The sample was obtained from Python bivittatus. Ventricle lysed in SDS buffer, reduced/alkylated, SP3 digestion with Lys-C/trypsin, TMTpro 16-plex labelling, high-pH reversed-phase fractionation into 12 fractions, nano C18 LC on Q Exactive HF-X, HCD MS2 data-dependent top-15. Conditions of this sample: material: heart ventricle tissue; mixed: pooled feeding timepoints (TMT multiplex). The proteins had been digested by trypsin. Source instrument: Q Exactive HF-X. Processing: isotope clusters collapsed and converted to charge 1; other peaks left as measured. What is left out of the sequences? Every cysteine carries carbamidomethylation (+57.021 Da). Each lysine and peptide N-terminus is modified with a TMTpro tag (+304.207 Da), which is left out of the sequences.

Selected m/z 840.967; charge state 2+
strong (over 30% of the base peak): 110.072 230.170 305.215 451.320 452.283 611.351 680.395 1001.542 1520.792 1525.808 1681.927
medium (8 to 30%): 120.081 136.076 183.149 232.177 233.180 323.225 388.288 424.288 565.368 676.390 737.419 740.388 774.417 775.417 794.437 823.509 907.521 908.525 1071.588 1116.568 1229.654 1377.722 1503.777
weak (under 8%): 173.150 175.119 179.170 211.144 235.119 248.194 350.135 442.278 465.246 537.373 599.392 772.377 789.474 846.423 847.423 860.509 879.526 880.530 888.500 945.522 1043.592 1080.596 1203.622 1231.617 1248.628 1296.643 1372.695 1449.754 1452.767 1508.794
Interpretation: FIDGGLYCK
Match probability: 99%
Modifications: only the fixed ones
Chemical formula: C65[13C]14H123N13[15N]4O20S
Theoretical neutral mass: 1679.9202 Da
Bond coverage: 8 of 8
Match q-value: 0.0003
From protein: 1,4-alpha-glucan-branching enzyme-like isoform X1 (LOC103052779, A0A9F2R7C5)
Species: Python bivittatus
Order taken from the database: none
Peak assignments:
120.081 immonium F
136.076 immonium Y
305.215 intact tag
424.288 a1
451.320 y1
452.283 b1
537.373 a2
565.368 b2
611.351 y2
680.395 b3
737.419 b4
774.417 y3
794.437 b5
879.526 a6
907.521 b6
1001.542 y6
1116.568 y7
1229.654 y8